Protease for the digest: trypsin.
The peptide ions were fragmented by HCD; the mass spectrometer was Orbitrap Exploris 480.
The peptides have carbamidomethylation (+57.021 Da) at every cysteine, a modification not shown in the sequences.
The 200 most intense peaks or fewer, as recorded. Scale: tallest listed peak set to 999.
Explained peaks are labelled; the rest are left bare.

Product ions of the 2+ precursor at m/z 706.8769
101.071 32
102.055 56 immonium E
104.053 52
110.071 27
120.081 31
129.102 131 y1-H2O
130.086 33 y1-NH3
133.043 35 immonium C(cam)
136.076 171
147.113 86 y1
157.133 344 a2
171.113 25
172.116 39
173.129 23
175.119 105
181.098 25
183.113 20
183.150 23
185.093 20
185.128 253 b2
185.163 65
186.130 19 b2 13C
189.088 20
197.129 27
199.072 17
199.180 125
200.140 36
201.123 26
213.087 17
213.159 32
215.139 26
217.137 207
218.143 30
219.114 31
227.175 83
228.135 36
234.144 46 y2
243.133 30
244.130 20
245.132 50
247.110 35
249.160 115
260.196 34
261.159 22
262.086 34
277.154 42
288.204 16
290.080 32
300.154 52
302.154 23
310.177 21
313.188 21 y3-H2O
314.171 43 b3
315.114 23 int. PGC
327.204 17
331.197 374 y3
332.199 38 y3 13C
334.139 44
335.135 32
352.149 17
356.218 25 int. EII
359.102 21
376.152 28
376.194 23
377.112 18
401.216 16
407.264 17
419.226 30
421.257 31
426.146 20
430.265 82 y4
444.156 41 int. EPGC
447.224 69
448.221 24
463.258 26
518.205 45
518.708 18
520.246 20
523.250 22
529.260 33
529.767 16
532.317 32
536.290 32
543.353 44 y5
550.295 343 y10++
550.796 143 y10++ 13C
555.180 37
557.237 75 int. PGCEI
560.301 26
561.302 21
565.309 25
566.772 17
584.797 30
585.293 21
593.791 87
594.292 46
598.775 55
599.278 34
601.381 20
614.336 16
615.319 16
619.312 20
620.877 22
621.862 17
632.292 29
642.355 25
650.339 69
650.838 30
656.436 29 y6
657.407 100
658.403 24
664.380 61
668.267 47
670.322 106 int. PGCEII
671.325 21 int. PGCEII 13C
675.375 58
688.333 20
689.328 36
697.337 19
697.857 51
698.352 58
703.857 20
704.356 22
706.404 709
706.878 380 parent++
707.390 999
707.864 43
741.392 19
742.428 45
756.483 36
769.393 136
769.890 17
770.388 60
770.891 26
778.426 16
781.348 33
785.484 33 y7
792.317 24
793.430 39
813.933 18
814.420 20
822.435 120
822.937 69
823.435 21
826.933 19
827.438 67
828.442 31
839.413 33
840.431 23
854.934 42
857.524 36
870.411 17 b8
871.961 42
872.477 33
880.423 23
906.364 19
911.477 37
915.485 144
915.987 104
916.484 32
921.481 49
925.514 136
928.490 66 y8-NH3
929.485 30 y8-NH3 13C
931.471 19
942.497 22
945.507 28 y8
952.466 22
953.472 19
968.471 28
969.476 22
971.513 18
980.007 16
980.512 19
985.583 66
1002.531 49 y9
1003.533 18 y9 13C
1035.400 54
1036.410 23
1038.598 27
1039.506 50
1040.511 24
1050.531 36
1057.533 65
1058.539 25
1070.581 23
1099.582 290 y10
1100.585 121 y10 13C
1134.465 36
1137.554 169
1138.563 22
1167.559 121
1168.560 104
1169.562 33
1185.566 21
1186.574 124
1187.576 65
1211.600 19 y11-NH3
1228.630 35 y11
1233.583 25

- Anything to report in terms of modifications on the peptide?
  No, there is none to report.

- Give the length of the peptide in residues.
  Number of residues: 13.

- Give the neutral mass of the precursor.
  Computed: 1411.739 Da. Method: (m/z − 1.00728) × 2.

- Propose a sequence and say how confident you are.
  1. AIEPGCEIIVPSK (confidence 0.99)

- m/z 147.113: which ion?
  Ion y1 is the peak at m/z 147.113: the last residue (K), charge 1+.